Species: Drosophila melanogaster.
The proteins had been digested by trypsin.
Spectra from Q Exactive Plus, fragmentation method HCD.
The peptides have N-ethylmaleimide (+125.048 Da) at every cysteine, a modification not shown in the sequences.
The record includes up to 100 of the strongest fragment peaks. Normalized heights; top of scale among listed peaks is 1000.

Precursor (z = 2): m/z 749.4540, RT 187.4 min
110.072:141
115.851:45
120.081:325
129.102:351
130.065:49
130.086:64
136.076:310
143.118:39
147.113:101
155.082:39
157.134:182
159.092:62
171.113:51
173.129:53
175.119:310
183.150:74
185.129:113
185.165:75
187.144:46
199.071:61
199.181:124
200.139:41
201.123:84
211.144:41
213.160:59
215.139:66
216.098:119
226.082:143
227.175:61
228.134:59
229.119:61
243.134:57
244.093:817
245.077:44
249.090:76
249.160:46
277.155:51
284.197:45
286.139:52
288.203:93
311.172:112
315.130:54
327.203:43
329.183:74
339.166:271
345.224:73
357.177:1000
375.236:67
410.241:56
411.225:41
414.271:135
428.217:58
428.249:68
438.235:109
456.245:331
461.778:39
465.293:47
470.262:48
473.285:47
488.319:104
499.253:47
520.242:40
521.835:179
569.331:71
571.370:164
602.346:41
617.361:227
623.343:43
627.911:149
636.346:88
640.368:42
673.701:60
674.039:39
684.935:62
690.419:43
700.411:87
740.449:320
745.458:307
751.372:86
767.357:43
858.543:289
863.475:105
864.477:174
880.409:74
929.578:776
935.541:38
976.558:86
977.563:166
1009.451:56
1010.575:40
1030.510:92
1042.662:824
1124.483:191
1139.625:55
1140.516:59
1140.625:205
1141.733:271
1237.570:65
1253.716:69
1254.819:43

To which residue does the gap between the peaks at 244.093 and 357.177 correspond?
Taking the difference yields 113.084, in agreement with leucine or isoleucine (L/I), residue mass 113.084.

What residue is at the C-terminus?
Arginine, symbol R.

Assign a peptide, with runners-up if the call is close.
ENLVIALKELSIR
How sure: near certain

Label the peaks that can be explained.
357.18 → b3
1042.66 → y9
244.09 → b2
929.58 → y8
456.25 → b4
740.45 → precursor-H2O^2
175.12 → y1
745.46 → y6
858.54 → y7
339.17 → b3-H2O
1141.73 → y10
617.36 → y5
157.13 → internal IA-CO
521.84 → y9^2
571.37 → y10^2
627.91 → y11^2
226.08 → b2-H2O
216.10 → a2
185.13 → internal IA
438.24 → b4-H2O
488.32 → y4
288.20 → y2
201.12 → internal LS
185.17 → internal LV-CO
329.18 → a3
569.33 → b5
428.25 → a4
375.24 → y3
215.14 → internal EL-CO
684.94 → y12^2
213.16 → internal LV
228.13 → internal NL
243.13 → internal EL
173.13 → internal LS-CO
465.29 → y8^2
284.20 → internal VIA
327.20 → internal NLV
1254.82 → y11
623.34 → b6-NH3
640.37 → b6
200.14 → internal NL-CO

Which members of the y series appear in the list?
y1, y2, y3, y4, y5, y6, y7, y8, y9, y10, y11 and y12.

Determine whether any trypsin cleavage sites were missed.
1, located after K8.

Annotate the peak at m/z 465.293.
The peak at m/z 465.293 is y8^2: the last 8 residues (ALKELSIR), charge 2+.